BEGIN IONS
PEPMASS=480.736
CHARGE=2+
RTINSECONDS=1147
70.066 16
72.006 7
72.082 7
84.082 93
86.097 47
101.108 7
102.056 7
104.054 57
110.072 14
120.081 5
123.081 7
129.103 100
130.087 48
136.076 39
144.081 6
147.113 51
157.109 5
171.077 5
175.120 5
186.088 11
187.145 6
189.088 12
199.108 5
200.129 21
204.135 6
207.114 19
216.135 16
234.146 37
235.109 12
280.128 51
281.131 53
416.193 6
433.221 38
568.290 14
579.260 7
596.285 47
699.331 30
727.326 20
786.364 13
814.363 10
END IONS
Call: RFEYMSK
Posterior probability: 0.99
Mods: none
Molecular formula: C43H65N11O12S
Explained intensity: 67%
Bonds covered: 4 of 6
Protein's organism: Kuenenia stuttgartiensis
Residues whose order the peaks leave open: R1-E3
Annotation: {"y1": 147.11, "y2": 234.15, "b3": 433.22, "b4": 596.29, "b5": 727.33, "b6": 814.36, "y1-H2O": 129.10, "y1-NH3": 130.09, "y2-H2O": 216.14, "b3-NH3": 416.19, "b4-NH3": 579.26, "a4": 568.29, "a5": 699.33, "a6": 786.36, "Imm-K-NH3": 84.08, "Imm-K": 101.11, "Imm-E": 102.06, "Imm-M": 104.05, "Imm-F": 120.08, "Imm-Y": 136.08}

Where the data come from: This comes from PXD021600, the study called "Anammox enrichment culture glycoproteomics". Species listed for the study: Candidatus Kuenenia stuttgartensis and Candidatus Brocadia sapporoensis. Sample conditions: material: enrichment culture biomass. Digestion was done with trypsin. Spectra were acquired by HCD fragmentation; the instrument was Q Exactive.